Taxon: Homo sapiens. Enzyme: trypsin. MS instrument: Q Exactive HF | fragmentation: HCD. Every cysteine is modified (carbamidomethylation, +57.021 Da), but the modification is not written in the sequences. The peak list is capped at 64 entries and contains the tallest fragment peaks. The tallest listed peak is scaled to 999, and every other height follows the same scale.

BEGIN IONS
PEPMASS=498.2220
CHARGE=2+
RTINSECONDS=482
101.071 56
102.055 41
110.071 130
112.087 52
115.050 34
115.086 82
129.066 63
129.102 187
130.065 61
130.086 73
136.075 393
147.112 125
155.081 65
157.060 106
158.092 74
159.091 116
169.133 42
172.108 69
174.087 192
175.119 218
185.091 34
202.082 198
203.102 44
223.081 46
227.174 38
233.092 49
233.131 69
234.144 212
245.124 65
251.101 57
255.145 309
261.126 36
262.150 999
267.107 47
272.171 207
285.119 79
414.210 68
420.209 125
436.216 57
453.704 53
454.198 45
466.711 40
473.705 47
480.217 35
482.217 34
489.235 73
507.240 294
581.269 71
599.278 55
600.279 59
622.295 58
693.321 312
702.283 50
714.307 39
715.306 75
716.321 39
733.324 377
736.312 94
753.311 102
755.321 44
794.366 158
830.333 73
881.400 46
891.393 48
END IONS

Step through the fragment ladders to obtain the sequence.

For precursor m/z 498.2220 and charge 2+: neutral mass 994.429 Da.

y series (read from the C-terminus; start 19.018, water plus a proton):
y1 147.112: +128.094 = K
y2 234.144: +87.032 = S
y ion 420.209: +186.065 = a mass that would fit W, or A + D, or E + G
y ion 507.240: +87.031 = S
y ion 693.321: +186.081 = W
y ion 794.366: +101.045 = T
y ion 881.400: +87.034 = S
Last y ion to whole peptide (MH+): 114.04 = N

Putting the steps together: NSTWS<gap 186.065>SK. This is not a full sequence.

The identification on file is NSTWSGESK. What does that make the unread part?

GE weighs 186.064, for the gap of 186.065.
The whole peptide comes to 994.436 Da, against 994.429 measured.

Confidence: 0.90
Peaks accounted for:
imm. E: 102.055
y1-H2O: 129.102
y1-NH3: 130.086
y1: 147.112
imm. W: 159.091
a2: 174.087
b2: 202.082
y2: 234.144
b3-H2O: 285.119
y4: 420.209
y5: 507.240
y6: 693.321
y7: 794.366
y8: 881.400